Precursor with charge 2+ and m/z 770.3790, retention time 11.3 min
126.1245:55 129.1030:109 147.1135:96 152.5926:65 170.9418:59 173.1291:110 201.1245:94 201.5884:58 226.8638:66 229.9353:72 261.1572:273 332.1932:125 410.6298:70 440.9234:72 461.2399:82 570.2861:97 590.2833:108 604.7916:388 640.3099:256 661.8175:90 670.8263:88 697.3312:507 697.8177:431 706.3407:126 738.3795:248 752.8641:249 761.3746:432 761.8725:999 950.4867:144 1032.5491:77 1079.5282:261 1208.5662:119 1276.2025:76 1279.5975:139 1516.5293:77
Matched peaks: y1 at 147.1135, y2 at 261.1572, y3 at 332.1932, y4 at 461.2399, y5 at 590.2833, y9++ at 570.2861, b2 at 201.1245, b8 at 950.4867, b9 at 1079.5282, b10 at 1208.5662, b10++ at 604.7916, b11 at 1279.5975, b11++ at 640.3099, b12++ at 697.3312, y1-H2O at 129.1030, y11-NH3++ at 661.8175, a2 at 173.1291, prec-H2O++ at 761.3746, prec-NH3++ at 761.8725
Possible identities:
* SLAEQRQHEEANK	99%
PTMs: none; Molecular formula: C62H102N22O24; Intensity explained: 70%; Cleavages seen: 7 of 12; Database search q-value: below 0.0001; Protein: PC4 and SFRS1-interacting protein (Psip1, Q99JF8); Protein positions: 441-453; Neutral mass: 1538.743 Da; Stretches of unproven order: S1-L2, A3-E4, Q5-H8

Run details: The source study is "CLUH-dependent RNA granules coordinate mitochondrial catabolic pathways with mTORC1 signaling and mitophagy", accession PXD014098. Material from Mus musculus was analysed. Conditions of this sample: material: primary hepatocytes; genotype: liver-specific Cluh knockout. The peptides result from digestion with trypsin. Instrument: Q Exactive (fragmentation by HCD).